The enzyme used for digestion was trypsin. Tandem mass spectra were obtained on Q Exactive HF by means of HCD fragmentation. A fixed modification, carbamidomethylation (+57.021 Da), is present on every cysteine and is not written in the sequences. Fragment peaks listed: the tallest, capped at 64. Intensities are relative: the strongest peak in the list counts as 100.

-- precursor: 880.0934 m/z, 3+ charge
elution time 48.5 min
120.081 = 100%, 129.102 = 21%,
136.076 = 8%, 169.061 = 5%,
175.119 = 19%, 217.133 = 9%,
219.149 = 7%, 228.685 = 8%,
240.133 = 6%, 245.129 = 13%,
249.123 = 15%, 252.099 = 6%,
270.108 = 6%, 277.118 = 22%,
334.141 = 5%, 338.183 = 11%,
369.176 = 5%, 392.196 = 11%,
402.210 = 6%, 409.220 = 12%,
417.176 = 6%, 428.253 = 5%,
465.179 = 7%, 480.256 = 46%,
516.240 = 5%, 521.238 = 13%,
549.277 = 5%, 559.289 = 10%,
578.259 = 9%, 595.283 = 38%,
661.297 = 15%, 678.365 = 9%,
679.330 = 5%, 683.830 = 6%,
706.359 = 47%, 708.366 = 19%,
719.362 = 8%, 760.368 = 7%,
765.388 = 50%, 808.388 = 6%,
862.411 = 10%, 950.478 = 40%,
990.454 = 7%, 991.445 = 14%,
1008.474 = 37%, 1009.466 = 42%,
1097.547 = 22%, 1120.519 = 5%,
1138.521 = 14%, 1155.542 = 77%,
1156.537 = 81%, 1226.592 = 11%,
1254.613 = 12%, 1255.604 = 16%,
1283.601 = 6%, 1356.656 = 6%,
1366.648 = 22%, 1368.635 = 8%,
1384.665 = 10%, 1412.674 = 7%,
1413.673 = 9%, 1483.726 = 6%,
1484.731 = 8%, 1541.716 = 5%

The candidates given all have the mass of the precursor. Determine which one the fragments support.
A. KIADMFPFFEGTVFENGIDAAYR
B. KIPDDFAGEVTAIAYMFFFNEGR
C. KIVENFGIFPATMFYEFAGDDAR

Option A. For the b and y ions, the match counts are 23 for A, 2 for B and 2 for C.

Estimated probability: 0.99
Peak labels: imm F (120.081), imm Y (136.076), y1 (175.119), int FP-CO (217.133), int FP (245.129), int FE-CO (249.123), int FE (277.118), int FEG (334.141), y2 (338.183), y3-NH3 (392.196), b7++ (402.210), y3 (409.220), b4 (428.253), int ADMF (465.179), y4 (480.256), int PFFE (521.238), b9++ (549.277), b5 (559.289), y5-NH3 (578.259), y5 (595.283), a6 (678.365), b12-H2O++ (683.830), b6 (706.359), y6 (708.366), y7 (765.388), y8-NH3 (862.411), b8 (950.478), y9-H2O (990.454), y9-NH3 (991.445), y9 (1008.474), b9 (1097.547), y10-NH3 (1138.521), y10 (1155.542), y10 iso1 (1156.537), b10 (1226.592), y11 (1254.613), b11 (1283.601), a12 (1356.656), b12-H2O (1366.648), b12 (1384.665), y13 (1412.674), y13 iso1 (1413.673), b13 (1483.726), b13 iso1 (1484.731), y14 (1541.716)